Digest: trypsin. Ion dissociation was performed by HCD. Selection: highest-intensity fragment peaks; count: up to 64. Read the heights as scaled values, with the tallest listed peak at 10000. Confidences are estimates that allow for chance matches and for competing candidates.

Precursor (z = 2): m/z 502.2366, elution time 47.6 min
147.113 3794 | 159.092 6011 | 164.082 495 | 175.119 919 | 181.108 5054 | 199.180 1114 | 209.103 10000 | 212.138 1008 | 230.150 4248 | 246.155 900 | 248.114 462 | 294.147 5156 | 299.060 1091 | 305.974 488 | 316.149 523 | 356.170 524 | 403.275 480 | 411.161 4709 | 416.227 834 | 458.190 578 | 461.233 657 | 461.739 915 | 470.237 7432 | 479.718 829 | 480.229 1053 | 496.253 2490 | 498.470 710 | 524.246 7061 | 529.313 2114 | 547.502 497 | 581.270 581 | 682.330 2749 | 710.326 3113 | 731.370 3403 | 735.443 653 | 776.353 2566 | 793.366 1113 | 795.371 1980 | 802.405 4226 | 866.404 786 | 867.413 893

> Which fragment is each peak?
y1+ +K (147.11), y2+ +M(ox) (294.15), y3+ +W (480.23), y6+ +SDL (795.37), y7+ +A (866.40), b2+ +HA (209.10), b4+ +SD (411.16), b5+ +L (524.25), b6+ +W (710.33), y2-CH4SO+ (230.15), y3-CH4SO+ (416.23), y4-CH4SO+ (529.31), y6-CH4SO+ (731.37), y7-CH4SO+ (802.41), b7-CH4SO+ (793.37), a2+ (181.11), a5+ (496.25), a6+ (682.33), prec-CH4SO++ (470.24), internal SDL (316.15), imm(W) (159.09)

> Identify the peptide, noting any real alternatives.
  HASDLWM(ox)K - secure, 99%

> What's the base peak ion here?
At m/z 209.103: b2+, corresponding to the first 2 residues (HA), charge 1+.

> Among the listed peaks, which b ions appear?
b2, b4, b5 and b6.

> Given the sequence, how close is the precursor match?
The m/z should be 502.2369 in theory, so the error is -0.7 ppm.

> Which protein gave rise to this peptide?
enoyl-CoA hydratase (AZI85_16315, A0A150WTC7, Bdellovibrio bacteriovorus), residues 360 to 367 (shared; other genes: 3).